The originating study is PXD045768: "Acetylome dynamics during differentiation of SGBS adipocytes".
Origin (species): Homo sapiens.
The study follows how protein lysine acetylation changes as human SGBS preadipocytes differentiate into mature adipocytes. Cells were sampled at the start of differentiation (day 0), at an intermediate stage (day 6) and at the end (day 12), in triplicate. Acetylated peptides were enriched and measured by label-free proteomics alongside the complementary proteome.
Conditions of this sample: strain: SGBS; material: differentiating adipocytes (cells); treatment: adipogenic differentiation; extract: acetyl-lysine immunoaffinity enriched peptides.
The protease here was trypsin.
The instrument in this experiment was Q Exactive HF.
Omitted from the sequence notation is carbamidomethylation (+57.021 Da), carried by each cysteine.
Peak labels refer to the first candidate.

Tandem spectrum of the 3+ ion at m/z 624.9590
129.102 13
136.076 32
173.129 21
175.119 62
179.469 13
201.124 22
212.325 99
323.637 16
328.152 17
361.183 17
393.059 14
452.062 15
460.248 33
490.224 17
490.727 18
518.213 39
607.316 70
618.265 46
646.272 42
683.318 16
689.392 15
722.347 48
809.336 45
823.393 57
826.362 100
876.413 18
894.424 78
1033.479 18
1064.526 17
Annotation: 136.076 = immonium Y | 175.119 = y1 | 323.637 = b6²⁺ | 328.152 = b3-H2O | 361.183 = y3 | 460.248 = y4 | 490.224 = b8²⁺ | 490.727 = b8²⁺+i | 518.213 = b5 | 607.316 = y5 | 646.272 = b6 | 722.347 = y6 | 809.336 = b7 | 823.393 = y7 | 876.413 = y8-H2O | 894.424 = y8 | 1064.526 = y9
Suggested sequence: HAHGDQYK[+42.0106]ATDFVADR [99%]
Modified residues: acetylation on K8; Chemical formula: C81H117N25O27; Calculated mass: 1871.8551 Da; Intensity explained: 62%; Bond coverage: 10 of 15; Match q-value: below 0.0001; Source protein: Isocitrate dehydrogenase [NADP], mitochondrial (IDH2, P48735); Protein positions: 173-188; Taxon: Homo sapiens